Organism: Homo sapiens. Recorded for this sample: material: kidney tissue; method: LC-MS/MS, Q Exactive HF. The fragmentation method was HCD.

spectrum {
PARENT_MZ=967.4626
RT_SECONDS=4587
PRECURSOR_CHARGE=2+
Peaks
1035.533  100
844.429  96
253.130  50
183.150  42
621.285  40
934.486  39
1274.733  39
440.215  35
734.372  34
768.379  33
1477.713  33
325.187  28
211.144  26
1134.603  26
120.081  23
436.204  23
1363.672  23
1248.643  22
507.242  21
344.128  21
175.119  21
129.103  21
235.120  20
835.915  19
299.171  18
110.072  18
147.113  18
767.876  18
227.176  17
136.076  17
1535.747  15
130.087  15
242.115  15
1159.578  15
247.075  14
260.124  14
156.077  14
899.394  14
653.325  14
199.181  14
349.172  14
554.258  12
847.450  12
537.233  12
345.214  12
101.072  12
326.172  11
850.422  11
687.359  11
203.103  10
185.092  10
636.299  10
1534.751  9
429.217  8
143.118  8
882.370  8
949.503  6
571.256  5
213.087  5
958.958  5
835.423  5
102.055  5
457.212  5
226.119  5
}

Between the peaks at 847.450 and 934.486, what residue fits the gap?
Subtraction gives 87.036, which matches the residue mass of serine (S) (87.032).

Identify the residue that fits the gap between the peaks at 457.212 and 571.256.
A residue mass of 114.043, that of asparagine (N), matches the observed gap of 114.044.

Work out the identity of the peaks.
m/z 129.103: y1-H2O
m/z 130.087: y1-NH3
m/z 147.113: y1
m/z 183.150: internal-PL-CO
m/z 185.092: internal-DP-CO
m/z 199.181: internal-LL-CO
m/z 211.144: internal-PL
m/z 213.087: internal-DP
m/z 227.176: internal-LL
m/z 247.075: b2
m/z 299.171: internal-LNA
m/z 325.187: internal-PLN
m/z 326.172: internal-DPL
m/z 344.128: b3
m/z 349.172: y3
m/z 429.217: a4
m/z 436.204: y4
m/z 440.215: internal-DPLN
m/z 457.212: b4
m/z 507.242: y5
m/z 554.258: internal-PLNDN
m/z 571.256: b5
m/z 621.285: y6
m/z 653.325: internal-PLNDNV
m/z 734.372: y7
m/z 835.423: y16-H2O++
m/z 835.915: y16-NH3++
m/z 844.429: y16++
m/z 847.450: y8
m/z 882.370: b8-NH3
m/z 899.394: b8
m/z 934.486: y9
m/z 958.958: precursor-NH3++
m/z 1035.533: y10
m/z 1134.603: y11
m/z 1248.643: y12
m/z 1363.672: y13
m/z 1477.713: y14

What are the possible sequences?
MDPLNDNVTSLLNASSDK
Confidence: 99%
Lower-ranked matches: n/a

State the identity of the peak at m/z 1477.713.
m/z 1477.713 is due to y14, that is, the last 14 residues (NDNVTSLLNASSDK), charge 1+.

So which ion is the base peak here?
Ion: y10. m/z: 1035.533. Corresponds to the last 10 residues (TSLLNASSDK), charge 1+.

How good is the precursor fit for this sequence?
m/z (calc) = 967.4622; error = +0.4 ppm.